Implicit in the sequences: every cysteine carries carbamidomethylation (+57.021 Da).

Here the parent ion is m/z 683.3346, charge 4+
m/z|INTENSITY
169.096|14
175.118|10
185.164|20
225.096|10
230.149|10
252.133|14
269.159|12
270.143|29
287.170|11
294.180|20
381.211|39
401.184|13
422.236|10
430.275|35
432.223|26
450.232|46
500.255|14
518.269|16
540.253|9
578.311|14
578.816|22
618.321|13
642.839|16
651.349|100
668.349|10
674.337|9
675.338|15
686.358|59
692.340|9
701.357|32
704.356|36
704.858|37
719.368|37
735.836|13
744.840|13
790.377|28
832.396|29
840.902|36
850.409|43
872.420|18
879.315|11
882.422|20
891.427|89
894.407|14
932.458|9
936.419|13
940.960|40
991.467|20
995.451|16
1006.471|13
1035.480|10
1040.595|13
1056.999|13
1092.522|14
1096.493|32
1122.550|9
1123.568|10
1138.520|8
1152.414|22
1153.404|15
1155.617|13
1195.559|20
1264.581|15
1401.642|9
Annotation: 294.18 y2, 381.21 y3, 518.27 y4, 686.36 y6, 1040.60 y9, 1155.62 y10, 578.31 y10++, 704.36 y12++, 790.38 y14++, 840.90 y15++, 891.43 y16++, 940.96 y17++, 1006.47 y18++, 1057.00 y19++, 1092.52 y20++, 287.17 b3, 450.23 b4, 618.32 b6, 719.37 b7, 850.41 b8, 500.26 y4-H2O, 668.35 y6-H2O, 882.42 y16-H2O++, 269.16 b3-H2O, 270.14 b3-NH3, 432.22 b4-H2O, 701.36 b7-H2O, 832.40 b8-H2O, 932.46 b9-NH3, 422.24 a4, 169.10 int(PA), 225.10 int(HS), 230.15 int(TK), 401.18 int(PATM), 540.25 int(PAHSF), 704.86 y12++ isotope
Assignment: GTKYPATMVTTGDHDDRVVPAHSFK - 99%
PTMs: none | Formula: C119H184N34O38S | Mass error: -5.1 ppm | Matched intensity: 63% | Cleavages seen: 16 of 24 | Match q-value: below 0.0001 | Protein: prolyl oligopeptidase (Fjoh_1313, A5FKD2) | Protein positions: 619-643 | Protein's organism: Flavobacterium johnsoniae | Observed mass: 2729.309 Da

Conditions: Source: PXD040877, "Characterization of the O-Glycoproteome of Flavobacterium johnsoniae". Biological source: Flavobacterium johnsoniae UW101. The sample: strain: UW101; material: soluble fraction; extract: SDS-PAGE gel bands, trypsin digest. The proteins were cleaved with trypsin. Measurements were performed with Orbitrap Fusion Lumos as the instrument.